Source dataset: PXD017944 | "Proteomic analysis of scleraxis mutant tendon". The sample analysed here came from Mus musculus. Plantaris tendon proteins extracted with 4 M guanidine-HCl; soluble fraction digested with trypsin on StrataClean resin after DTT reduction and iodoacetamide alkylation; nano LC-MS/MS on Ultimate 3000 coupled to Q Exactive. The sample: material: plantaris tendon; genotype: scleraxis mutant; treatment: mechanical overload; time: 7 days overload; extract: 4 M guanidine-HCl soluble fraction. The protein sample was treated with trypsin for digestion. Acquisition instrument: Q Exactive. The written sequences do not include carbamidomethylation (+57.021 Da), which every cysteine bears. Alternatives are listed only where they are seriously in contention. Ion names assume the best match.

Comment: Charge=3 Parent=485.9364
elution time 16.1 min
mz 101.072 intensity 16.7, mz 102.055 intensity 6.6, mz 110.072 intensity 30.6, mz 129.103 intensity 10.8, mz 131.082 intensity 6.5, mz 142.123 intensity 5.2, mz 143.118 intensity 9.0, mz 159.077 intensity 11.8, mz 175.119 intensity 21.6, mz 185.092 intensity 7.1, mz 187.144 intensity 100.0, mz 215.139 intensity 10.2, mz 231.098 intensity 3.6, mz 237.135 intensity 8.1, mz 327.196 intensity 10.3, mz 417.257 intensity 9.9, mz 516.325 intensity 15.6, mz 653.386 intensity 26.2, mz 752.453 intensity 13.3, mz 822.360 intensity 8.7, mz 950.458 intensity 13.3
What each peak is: 175.119: y(1) +R; 417.257: y(3) +NK; 516.325: y(4) +V; 653.386: y(5) +H; 327.196: y(5)++; 752.453: y(6) +V; 215.139: b(2) +TL; 187.144: a(2); 131.082: internal-TG-CO; 159.077: internal-TG; 231.098: internal-TE; 237.135: internal-VH; 102.055: Imm-E; 110.072: Imm-H
Likeliest peptide: TLTGTTEVHVNKR
ID confidence: 99%
Monoisotopic mass: 1454.7841 Da
Error: +2.2 ppm
Intensity explained: 79%
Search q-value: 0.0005